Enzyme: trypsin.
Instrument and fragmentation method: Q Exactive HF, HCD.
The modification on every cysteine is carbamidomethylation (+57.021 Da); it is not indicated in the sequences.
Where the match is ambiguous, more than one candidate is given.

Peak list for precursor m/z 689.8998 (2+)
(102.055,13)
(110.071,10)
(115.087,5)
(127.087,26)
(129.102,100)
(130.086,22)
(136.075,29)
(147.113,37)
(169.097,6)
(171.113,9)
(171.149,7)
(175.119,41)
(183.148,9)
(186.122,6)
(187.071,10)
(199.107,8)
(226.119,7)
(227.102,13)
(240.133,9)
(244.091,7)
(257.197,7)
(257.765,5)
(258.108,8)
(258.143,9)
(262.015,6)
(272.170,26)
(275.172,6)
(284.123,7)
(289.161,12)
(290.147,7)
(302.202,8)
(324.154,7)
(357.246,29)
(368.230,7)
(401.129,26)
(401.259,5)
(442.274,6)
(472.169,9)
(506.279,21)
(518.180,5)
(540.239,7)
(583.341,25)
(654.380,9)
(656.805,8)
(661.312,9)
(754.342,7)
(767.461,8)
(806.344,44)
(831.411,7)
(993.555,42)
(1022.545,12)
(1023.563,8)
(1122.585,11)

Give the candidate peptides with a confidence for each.
1) KKEPEIAPEPIK: 99%

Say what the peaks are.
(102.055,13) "E immonium"
(110.071,10) "?"
(115.087,5) "?"
(127.087,26) "?"
(129.102,100) "y1-H2O"
(130.086,22) "y1-NH3"
(136.075,29) "?"
(147.113,37) "y1"
(169.097,6) "?"
(171.113,9) "?"
(171.149,7) "?"
(175.119,41) "?"
(183.148,9) "?"
(186.122,6) "?"
(187.071,10) "?"
(199.107,8) "?"
(226.119,7) "?"
(227.102,13) "?"
(240.133,9) "?"
(244.091,7) "?"
(257.197,7) "b2"
(257.765,5) "?"
(258.108,8) "?"
(258.143,9) "?"
(262.015,6) "?"
(272.170,26) "?"
(275.172,6) "?"
(284.123,7) "?"
(289.161,12) "?"
(290.147,7) "?"
(302.202,8) "?"
(324.154,7) "internal-PEP"
(357.246,29) "y3"
(368.230,7) "b3-H2O"
(401.129,26) "?"
(401.259,5) "?"
(442.274,6) "?"
(472.169,9) "?"
(506.279,21) "?"
(518.180,5) "?"
(540.239,7) "?"
(583.341,25) "y5"
(654.380,9) "y6"
(656.805,8) "?"
(661.312,9) "?"
(754.342,7) "?"
(767.461,8) "y7"
(806.344,44) "?"
(831.411,7) "?"
(993.555,42) "y9"
(1022.545,12) "b9"
(1023.563,8) "?"
(1122.585,11) "y10"

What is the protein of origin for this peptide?
Cathepsin propeptide inhibitor domain-containing protein (PTTT1_LOCUS478, A0A8J9SWT6), residues 549 to 560.

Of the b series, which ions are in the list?
b2 and b9.

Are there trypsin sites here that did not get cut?
2 (after K1 and K2).